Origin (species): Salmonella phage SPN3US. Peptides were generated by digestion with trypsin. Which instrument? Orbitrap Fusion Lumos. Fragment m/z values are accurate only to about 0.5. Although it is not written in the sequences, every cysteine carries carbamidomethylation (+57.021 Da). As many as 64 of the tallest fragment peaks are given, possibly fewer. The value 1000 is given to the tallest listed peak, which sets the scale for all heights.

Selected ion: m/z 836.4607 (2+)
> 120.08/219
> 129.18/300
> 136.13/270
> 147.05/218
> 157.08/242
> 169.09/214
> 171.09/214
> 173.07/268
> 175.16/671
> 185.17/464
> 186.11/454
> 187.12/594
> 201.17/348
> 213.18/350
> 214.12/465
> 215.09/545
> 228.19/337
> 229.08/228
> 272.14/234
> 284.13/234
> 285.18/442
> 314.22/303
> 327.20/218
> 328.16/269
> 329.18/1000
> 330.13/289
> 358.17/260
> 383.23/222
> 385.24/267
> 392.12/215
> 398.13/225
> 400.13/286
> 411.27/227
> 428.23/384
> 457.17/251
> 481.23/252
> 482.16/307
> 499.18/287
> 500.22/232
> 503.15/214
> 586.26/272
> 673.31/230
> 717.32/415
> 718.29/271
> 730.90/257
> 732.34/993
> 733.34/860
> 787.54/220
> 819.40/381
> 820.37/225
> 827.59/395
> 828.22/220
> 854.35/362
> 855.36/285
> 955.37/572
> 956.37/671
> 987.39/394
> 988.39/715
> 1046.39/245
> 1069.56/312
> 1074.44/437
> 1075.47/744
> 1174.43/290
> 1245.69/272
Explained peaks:
147.05 y1 +K
732.34 y6
819.40 y7 +S
987.39 y9 +PA
1074.44 y10 +S
215.09 b2 +TL
329.18 b3 +N
428.23 b4 +V
499.18 b5 +A
411.27 b4-NH3
481.23 b5-H2O
482.16 b5-NH3
187.12 a2
400.13 a4
827.59 p-H2O(2+)
120.08 imm(F)
820.37 y7 isotope
First choice: TLNVAVSPASPPMLFK
Match confidence: 99%
Alternatives: none close
Modifications: none
Elemental formula: C77H126N18O21S
Calculated mass: 1670.9066 Da
Matched intensity: 31%
Precursor neutral mass: 1670.907 Da
Stretches of unproven order: T1-L2, P8-A9, P11-F15